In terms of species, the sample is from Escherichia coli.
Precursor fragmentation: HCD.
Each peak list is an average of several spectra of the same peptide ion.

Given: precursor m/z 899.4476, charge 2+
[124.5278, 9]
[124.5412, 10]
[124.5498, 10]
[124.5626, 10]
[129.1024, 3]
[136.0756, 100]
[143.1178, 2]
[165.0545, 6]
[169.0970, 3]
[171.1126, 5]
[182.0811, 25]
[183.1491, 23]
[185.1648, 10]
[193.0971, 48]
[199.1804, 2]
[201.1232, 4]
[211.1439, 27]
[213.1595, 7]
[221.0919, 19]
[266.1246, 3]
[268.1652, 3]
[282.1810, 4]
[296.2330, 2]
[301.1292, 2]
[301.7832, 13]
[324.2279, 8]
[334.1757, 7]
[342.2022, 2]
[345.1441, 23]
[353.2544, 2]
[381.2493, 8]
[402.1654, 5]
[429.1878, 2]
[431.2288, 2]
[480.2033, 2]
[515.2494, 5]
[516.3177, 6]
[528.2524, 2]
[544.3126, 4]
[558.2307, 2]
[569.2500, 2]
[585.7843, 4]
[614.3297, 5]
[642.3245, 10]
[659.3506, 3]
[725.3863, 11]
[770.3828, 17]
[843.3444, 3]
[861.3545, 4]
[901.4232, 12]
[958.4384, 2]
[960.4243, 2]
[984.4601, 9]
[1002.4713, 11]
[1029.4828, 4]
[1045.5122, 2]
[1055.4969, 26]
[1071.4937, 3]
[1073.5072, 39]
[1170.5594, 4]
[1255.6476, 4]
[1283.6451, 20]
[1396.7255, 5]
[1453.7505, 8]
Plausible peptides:
1. LVEYHQMTAPLIGYY (confidence 99%)
Mods: none
Theoretical neutral mass: 1796.8807 Da
Explained intensity: 83%
Backbone bonds with an ion: 12 of 14
Source protein: Adenylate kinase (adk, P69441)
Location: 168-182
Organism: Escherichia coli
Residues whose order the peaks leave open: L1-V2, Y4-H5
Annotated peaks: imm(Y) (136.0756), IG-CO internal (143.1178), AP internal (169.0970), IG internal (171.1126), y1 (182.0811), PL-CO internal (183.1491), a2 (185.1648), GY-CO internal (193.0971), PL internal (211.1439), b2 (213.1595), GY internal (221.0919), HQ internal (266.1246), APL internal (282.1810), YH internal (301.1292), PLI internal (324.2279), IGY internal (334.1757), b3 (342.2022), y2 (345.1441), PLIG internal (381.2493), y3 (402.1654), YHQ internal (429.1878), y4 (515.2494), b9-H2O^2 (528.2524), PLIGY internal (544.3126), EYHQ internal (558.2307), b10^2 (585.7843), a5 (614.3297), b5 (642.3245), y6 (725.3863), b6 (770.3828), b7 (901.4232), b8-H2O (984.4601), b8 (1002.4713), a9 (1045.5122), b9-H2O (1055.4969), b9 (1073.5072), b10 (1170.5594), a11 (1255.6476), b11 (1283.6451), b12 (1396.7255), b13 (1453.7505)